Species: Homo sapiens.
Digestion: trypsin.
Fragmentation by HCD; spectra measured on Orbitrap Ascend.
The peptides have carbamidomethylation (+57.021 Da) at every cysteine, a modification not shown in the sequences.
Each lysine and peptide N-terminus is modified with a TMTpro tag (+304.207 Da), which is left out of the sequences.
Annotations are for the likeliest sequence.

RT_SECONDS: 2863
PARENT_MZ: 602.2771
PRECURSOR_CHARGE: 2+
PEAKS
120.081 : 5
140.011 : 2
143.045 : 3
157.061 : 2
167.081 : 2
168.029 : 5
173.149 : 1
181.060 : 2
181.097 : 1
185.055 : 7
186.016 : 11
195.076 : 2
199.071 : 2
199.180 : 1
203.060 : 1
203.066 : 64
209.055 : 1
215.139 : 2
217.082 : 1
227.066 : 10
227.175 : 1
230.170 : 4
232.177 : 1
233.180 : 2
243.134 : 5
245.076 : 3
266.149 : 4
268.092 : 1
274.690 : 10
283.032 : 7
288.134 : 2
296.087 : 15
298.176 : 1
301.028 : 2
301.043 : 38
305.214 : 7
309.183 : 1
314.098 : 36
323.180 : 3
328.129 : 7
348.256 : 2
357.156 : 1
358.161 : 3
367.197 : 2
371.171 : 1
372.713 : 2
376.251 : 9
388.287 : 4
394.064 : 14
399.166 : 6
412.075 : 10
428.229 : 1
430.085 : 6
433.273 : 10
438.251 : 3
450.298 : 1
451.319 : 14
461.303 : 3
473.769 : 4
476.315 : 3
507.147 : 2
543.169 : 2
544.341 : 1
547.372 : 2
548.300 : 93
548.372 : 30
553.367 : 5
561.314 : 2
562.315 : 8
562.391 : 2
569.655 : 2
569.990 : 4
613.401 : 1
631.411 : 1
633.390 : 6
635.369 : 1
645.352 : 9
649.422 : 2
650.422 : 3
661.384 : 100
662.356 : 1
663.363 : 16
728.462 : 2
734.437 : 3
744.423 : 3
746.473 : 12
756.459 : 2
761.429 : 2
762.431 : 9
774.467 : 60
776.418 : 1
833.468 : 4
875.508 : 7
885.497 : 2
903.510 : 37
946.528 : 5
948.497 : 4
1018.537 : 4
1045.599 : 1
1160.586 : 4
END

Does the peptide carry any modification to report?
Yes. To report: phosphorylation on S8.

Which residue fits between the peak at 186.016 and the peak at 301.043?
For a gap of 115.027, the match is aspartate (D), with residue mass 115.027.

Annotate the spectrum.
661.384 is b4; 548.300 is b3; 203.066 is y2-H3PO4; 774.467 is b5; 301.043 is y2; 903.510 is b6; 746.473 is a5; 186.016 is y1; 412.075 is y3-H2O; 433.273 is b2; 227.066 is ED-H2O internal; 376.251 is b1; 305.214 is cleaved tag; 283.032 is y2-H2O; 430.085 is y3; 633.390 is a4; 243.134 is LE internal; 1018.537 is b7; 358.161 is LED internal; 245.076 is ED internal; 215.139 is LE-CO internal; 543.169 is y4; 348.256 is a1; 756.459 is b5-H2O; 885.497 is b6-H2O; 217.082 is ED-CO internal; 227.175 is LL internal; 199.180 is LL-CO internal

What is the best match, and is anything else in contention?
  AGDLLEDS(ph) [99%]

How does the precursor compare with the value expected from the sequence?
Theoretical m/z = 602.2769, thus error = +0.3 ppm.

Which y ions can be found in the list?
y1, y2, y3 and y4.